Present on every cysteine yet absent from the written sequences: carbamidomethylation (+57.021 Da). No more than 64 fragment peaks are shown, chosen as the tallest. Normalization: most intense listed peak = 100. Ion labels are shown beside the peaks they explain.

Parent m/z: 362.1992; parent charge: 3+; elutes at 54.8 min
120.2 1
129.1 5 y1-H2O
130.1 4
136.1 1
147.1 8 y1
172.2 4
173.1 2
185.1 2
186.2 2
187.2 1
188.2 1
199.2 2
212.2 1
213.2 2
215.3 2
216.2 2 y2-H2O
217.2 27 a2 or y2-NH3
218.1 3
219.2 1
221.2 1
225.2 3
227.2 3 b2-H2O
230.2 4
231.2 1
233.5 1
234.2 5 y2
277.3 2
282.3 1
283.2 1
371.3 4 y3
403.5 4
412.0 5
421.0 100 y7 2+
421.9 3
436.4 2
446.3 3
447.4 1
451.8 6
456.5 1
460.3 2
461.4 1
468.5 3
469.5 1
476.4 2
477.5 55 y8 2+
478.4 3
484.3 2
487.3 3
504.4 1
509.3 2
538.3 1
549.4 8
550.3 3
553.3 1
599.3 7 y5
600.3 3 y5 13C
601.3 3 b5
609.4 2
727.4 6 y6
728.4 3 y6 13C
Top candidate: MLIQDIHSK, 99%
Modified residues: none
Formula: C47H81N13O14S
Calculated monoisotopic mass: 1083.5747 Da
Intensity explained: 69%
Protein: LPS biosynthesis protein WbpG (wbpG, Q6MME4)
Protein positions: 214-222
Species: Bdellovibrio bacteriovorus
Measured neutral mass: 1083.576 Da
Order taken from the database: none

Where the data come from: Sample conditions: organism: Bdellovibrio bacteriovorus; material: cells; extract: sucrose gradient top fraction (soluble cytosolic proteins); method: LTQ Orbitrap Velos, CID, 120 min stepped gradient. The proteins had been digested by trypsin. Peptide fragmentation: CID. Expect fragment mass errors of up to 0.5 m/z.